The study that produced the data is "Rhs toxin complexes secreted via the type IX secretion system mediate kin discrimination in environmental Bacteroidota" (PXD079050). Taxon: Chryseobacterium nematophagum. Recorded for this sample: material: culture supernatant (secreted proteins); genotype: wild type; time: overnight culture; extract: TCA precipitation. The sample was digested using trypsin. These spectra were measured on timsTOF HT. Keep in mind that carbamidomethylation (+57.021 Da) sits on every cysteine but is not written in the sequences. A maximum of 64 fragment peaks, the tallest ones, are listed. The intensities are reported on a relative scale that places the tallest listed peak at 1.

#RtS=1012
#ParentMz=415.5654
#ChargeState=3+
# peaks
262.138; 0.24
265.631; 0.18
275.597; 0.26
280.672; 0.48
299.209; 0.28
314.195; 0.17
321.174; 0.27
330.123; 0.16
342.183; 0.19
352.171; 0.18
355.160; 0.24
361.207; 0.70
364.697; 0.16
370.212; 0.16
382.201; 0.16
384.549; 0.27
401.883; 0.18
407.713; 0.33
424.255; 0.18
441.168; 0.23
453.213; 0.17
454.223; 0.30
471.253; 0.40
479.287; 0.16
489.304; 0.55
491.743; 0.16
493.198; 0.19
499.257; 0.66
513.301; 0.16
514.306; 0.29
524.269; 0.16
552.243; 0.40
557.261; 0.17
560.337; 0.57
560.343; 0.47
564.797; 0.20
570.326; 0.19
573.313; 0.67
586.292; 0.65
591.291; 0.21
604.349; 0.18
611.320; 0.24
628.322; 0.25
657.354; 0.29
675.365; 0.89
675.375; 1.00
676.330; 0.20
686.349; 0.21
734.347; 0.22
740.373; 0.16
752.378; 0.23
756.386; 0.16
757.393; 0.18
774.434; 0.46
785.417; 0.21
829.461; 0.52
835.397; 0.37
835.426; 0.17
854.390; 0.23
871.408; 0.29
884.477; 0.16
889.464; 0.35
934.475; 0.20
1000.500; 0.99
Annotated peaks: 262.138 (y2), 280.672 (y5++), 299.209 (internal AKV), 361.207 (y3), 454.223 (b4-NH3), 471.253 (b4), 489.304 (y4), 560.343 (y5), 564.797 (y10-NH3++), 570.326 (b5), 573.313 (y10++), 657.354 (y6-H2O), 675.365 (y6), 756.386 (b7), 774.434 (y7), 884.477 (b8), 889.464 (y8), 1000.500 (y9-NH3)
Hits:
1. VKQDVDAKVDK (confidence 0.99)
PTMs: none | Molecular formula: C53H93N15O19 | Theoretical neutral mass: 1243.6772 Da | Precursor mass error: -2.3 ppm | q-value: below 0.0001 | Observed mass: 1243.674 Da